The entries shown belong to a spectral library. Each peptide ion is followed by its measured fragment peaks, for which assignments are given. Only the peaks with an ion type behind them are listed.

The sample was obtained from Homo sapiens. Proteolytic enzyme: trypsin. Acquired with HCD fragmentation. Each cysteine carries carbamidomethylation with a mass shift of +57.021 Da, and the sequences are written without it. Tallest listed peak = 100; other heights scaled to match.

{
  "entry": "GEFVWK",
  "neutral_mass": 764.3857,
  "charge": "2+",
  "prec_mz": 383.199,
  "msms": {"333.191": [100, "y2+"],"159.076": [65, "a2+"],"579.328": [56, "y4+"],"120.081": [53, "F immonium"],"159.092": [51, "W immonium"],"187.071": [32, "b2+"],"147.113": [24, "y1+"],"432.263": [24, "y3+"],"219.149": [21, "internal-FV-CO"],"316.165": [19, "y2-NH3+"],"130.086": [19, "y1-NH3+"],"129.102": [14, "y1-H2O+"],"315.182": [13, "y2-H2O+"],"247.144": [6, "internal-FV"],"690.368": [5, "y5-H2O+"],"258.159": [4, "internal-VW-CO"],"286.154": [4, "internal-VW"]}
}
ID confidence: 0.95

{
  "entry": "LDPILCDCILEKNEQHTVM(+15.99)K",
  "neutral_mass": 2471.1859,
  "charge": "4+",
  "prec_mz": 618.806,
  "msms": {"562.027": [100, "y18++++ 13C"],"561.776": [94, "y18++++"],"201.123": [86, "a2+"],"110.072": [74, "H immonium"],"229.118": [66, "b2+"],"129.102": [61, "y1-H2O+"],"678.654": [61, "y16+++"],"960.934": [52, "y15++"],"686.847": [48, "y11++"],"1017.479": [45, "y16++"],"748.700": [40, "y18+++"],"881.420": [37, "y14++ 13C"],"872.405": [30, "y14-NH3++"],"294.148": [29, "y2+"],"640.957": [27, "y15+++"],"880.919": [27, "y14++"],"133.043": [27, "C(cam) immonium"],"630.304": [24, "y10++"],"326.171": [23, "b3+"],"599.284": [22, "internal-PILCD"],"985.475": [21, "y16-CH4SO++"],"631.321": [21, "y5+"],"557.772": [20, "y9-NH3++ 13C"],"147.113": [19, "y1+"],"928.932": [18, "y15-CH4SO++"],"557.275": [17, "y9-NH3++"],"598.309": [16, "y10-CH4SO++"],"1002.472": [16, "y8+"],"848.923": [16, "y14-CH4SO++"],"389.148": [16, "internal-LCD"],"494.266": [16, "y4+"],"324.229": [15, "internal-PIL"],"791.408": [15, "y13-CH4SO++"],"823.399": [15, "y13++"],"565.782": [14, "y9++"],"102.055": [14, "E immonium"],"654.846": [14, "y11-CH4SO++"],"130.086": [14, "y1-NH3+"],"727.364": [13, "b12-NH3++"],"101.071": [13, "Q immonium"],"952.428": [11, "y15-NH3++"],"393.217": [11, "y3+"],"439.256": [11, "b4+"]}
}
ID confidence: 0.99

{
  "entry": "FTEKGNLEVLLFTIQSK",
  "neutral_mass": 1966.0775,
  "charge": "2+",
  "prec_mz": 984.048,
  "msms": {"129.102": [100, "y1-H2O+"],"120.081": [53, "F immonium"],"240.134": [47, "internal-EK-H2O"],"186.124": [34, "internal-KG"],"231.114": [33, "b2-H2O+"],"344.195": [33, "y3-H2O+"],"345.175": [29, "y3-NH3+"],"362.203": [28, "y3+"],"234.145": [28, "y2+"],"576.335": [27, "y5+"],"147.113": [20, "y1+"],"723.406": [19, "y6+"],"187.144": [19, "internal-TI-CO"],"475.289": [17, "y4+"],"249.123": [17, "b2+"],"215.139": [15, "internal-TI"],"949.575": [15, "y8+"],"101.072": [14, "Q immonium"],"836.487": [14, "y7+"],"221.129": [13, "a2+"],"1131.602": [12, "b10+"],"360.155": [12, "b3-H2O+"],"130.086": [12, "y1-NH3+"],"242.150": [11, "internal-IQ"],"1018.520": [10, "b9+"],"1177.675": [10, "y10+"],"919.460": [9, "b8+"],"102.056": [9, "E immonium"],"216.134": [9, "y2-H2O+"],"1048.650": [8, "y9+"],"201.123": [8, "internal-EV-CO"],"563.281": [8, "b5+"],"229.118": [8, "internal-EV"],"566.310": [8, "b10++"],"545.273": [7, "b5-H2O+"],"233.164": [7, "internal-LF-CO"],"216.099": [7, "internal-QS"],"677.319": [7, "b6+"],"197.129": [6, "internal-TI-H2O"],"1461.815": [6, "y13+"],"213.159": [6, "internal-VL"],"198.087": [6, "internal-QS-H2O"],"790.407": [6, "b7+"],"509.763": [6, "b9++"],"342.202": [6, "internal-LEV"],"228.134": [6, "internal-NL"],"258.144": [5, "internal-EK"],"200.140": [5, "internal-NL-CO"],"506.259": [5, "b4+"],"199.180": [5, "internal-LL-CO"],"795.457": [5, "y14++"],"172.072": [5, "internal-GN"],"261.159": [5, "internal-LF"],"227.175": [5, "internal-LL"],"285.158": [5, "internal-GNL"]}
}
ID confidence: 0.99

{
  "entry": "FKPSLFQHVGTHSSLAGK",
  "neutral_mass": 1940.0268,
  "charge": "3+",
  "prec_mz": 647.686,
  "msms": {"129.103": [100, "y1-H2O+"],"833.941": [85, "b15++"],"833.440": [66, "y16++"],"276.171": [18, "b2+"],"857.447": [17, "y9+"],"556.297": [13, "y16+++ 13C"],"824.934": [11, "b15-H2O++"],"555.963": [11, "y16+++"],"1093.577": [11, "y11+"],"710.363": [8, "internal-PSLFQH"],"824.432": [8, "y16-H2O++"],"275.172": [7, "y3+"],"120.081": [7, "F immonium"],"204.134": [6, "y2+"],"785.414": [6, "y15++ 13C"],"784.916": [5, "y15++"],"298.176": [5, "internal-PSL"],"741.402": [5, "y14++"],"685.355": [5, "y13++ 13C"],"562.321": [4, "y6+"],"684.853": [4, "y13++"],"280.167": [4, "internal-PSL-H2O"],"147.113": [4, "y1+"],"110.072": [4, "H immonium"],"573.304": [3, "internal-PSLFQ"],"699.377": [3, "y7+"],"547.292": [3, "y11++"],"475.288": [3, "y5+"],"259.145": [3, "b2-NH3+"],"1222.635": [2, "y12+ 13C"],"1204.609": [2, "y12-NH3+"],"1221.633": [2, "y12+"],"800.428": [2, "y8+"],"130.087": [2, "y1-NH3+"],"388.257": [2, "y4+"],"478.762": [2, "y10++"],"1368.714": [2, "y13+"]}
}
ID confidence: 0.99

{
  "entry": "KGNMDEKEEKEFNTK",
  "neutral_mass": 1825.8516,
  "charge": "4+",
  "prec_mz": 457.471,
  "msms": {"129.102": [100, "y1-H2O+"],"638.320": [38, "y5+"],"453.465": [32, "parent-NH3++++ 13C"],"546.234": [32, "b5+"],"453.213": [31, "parent-NH3++++"],"509.272": [25, "y4+"],"529.208": [24, "b5-NH3+"],"503.747": [19, "y8-H2O++"],"283.140": [18, "b3-NH3+"],"120.081": [17, "F immonium"],"104.053": [16, "M immonium"],"102.055": [15, "E immonium"],"566.922": [13, "y14+++"],"248.160": [13, "y2+"],"641.316": [13, "y10++"],"427.883": [12, "y10+++"],"130.087": [12, "y1-NH3+"],"362.204": [10, "y3+"],"431.207": [10, "b4+"],"147.113": [6, "y1+"],"764.350": [6, "y12++"],"300.167": [6, "b3+"],"576.800": [6, "y9++"],"632.812": [6, "y10-NH3++"],"414.181": [5, "b4-NH3+"],"439.223": [5, "y7-H2O++"],"531.234": [5, "b9++"],"512.749": [5, "y8++"],"448.224": [5, "y7++"],"698.834": [5, "y11++"],"632.320": [4, "y10-H2O++"],"620.305": [4, "y5-H2O+"],"689.834": [3, "y11-H2O++"],"345.178": [3, "y3-NH3+"],"383.709": [3, "y6++"]}
}
ID confidence: 0.99